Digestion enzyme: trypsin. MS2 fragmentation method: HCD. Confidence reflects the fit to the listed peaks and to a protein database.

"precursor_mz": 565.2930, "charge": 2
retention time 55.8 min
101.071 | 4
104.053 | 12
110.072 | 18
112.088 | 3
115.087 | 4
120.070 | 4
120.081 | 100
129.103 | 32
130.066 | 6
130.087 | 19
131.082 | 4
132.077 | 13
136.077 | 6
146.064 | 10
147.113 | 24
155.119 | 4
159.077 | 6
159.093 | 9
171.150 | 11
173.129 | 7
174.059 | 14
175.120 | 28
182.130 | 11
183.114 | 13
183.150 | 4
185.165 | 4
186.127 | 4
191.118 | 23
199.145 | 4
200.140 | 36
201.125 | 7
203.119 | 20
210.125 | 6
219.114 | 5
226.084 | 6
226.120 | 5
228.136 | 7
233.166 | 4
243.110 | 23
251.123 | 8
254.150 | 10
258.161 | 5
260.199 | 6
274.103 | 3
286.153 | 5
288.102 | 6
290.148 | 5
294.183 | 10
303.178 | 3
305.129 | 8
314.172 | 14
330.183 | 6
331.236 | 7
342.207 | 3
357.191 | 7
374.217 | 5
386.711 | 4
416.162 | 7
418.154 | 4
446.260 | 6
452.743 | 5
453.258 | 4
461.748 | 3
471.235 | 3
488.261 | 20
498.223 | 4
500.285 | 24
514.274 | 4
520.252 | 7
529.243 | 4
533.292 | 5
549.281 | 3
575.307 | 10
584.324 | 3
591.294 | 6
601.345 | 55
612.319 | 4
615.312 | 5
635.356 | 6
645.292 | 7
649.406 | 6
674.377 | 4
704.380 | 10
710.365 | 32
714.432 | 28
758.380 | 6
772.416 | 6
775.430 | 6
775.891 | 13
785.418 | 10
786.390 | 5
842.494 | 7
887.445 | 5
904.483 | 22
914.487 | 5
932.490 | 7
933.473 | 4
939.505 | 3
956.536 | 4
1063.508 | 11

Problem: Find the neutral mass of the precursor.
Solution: 1128.571 Da, i.e. (m/z − 1.00728) × 2.

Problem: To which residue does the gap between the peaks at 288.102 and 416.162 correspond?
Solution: The gap comes to 128.060. The residue that fits is glutamine (Q), residue mass 128.059.

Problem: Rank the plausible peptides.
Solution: (ac)-MNQILNAQR
Estimated confidence: 99%

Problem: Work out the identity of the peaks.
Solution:
* 101.071 = imm(Q)
* 104.053 = imm(M)
* 112.088 = imm(R-NH3)
* 146.064 = a1
* 174.059 = b1
* 175.120 = y1
* 286.153 = y2-NH3
* 288.102 = b2
* 303.178 = y2
* 357.191 = y3-NH3
* 374.217 = y3
* 416.162 = b3
* 471.235 = y4-NH3
* 488.261 = y4
* 529.243 = b4
* 584.324 = y5-NH3
* 601.345 = y5
* 714.432 = y6
* 842.494 = y7
* 939.505 = y8-NH3
* 956.536 = y8

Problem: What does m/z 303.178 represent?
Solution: m/z 303.178 = y2; the last 2 residues (QR), charge 1+.

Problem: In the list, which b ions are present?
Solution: b1, b2, b3 and b4.

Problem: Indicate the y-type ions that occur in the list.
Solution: y1, y2, y3, y4, y5, y6, y7 and y8.